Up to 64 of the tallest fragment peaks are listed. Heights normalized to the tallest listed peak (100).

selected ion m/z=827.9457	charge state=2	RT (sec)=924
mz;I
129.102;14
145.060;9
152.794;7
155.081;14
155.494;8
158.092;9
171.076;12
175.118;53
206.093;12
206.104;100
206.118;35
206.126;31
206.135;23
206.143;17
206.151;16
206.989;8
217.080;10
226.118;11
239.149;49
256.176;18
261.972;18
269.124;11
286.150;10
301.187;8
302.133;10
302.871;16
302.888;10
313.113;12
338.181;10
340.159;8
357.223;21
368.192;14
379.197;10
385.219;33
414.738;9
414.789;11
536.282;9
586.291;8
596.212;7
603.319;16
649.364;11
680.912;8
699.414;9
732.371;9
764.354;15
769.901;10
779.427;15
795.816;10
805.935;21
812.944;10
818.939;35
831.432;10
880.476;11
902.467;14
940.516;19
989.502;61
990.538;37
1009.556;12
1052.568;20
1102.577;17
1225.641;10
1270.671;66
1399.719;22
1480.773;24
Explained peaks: y12 (1270.671), y9 (989.502), y1 (175.118), b2-NH3 (239.149), parent-H2O++ (818.939), b3 (385.219), b14 (1480.773), y13 (1399.719), a3 (357.223), b10 (1052.568), b2 (256.176), y10 (1102.577), y5 (603.319), y8 (902.467), b3-NH3 (368.192), b6-NH3 (649.364), y7 (831.432), y2-NH3 (286.150), y14-NH3++ (769.901), b5-NH3 (536.282), y1-NH3 (158.092), y6 (732.371), y5-NH3 (586.291)
First choice: VREPAISAVEQTAQR - near certain
Mods: none
Molecular formula: C69H119N23O24
Monoisotopic mass: 1653.8798 Da
Matched intensity: 46%
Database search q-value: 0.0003
Protein: Titin (Ttn, A2ASS6)
Position in protein: 437-451
Measured neutral mass: 1653.877 Da
Order not shown by the fragments: V1-R2, P4-A5, Q11-Q14

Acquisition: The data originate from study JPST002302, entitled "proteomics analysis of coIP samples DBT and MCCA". Sampled organism(s): Mus musculus. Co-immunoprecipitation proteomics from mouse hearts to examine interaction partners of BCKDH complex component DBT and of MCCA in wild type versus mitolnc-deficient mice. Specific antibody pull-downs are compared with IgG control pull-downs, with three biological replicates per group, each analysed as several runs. Recorded for this sample: genotype: wild type; treatment: anti-MCCA antibody pull-down. Digestion was done with trypsin. MS instrument: Q Exactive | fragmentation: HCD.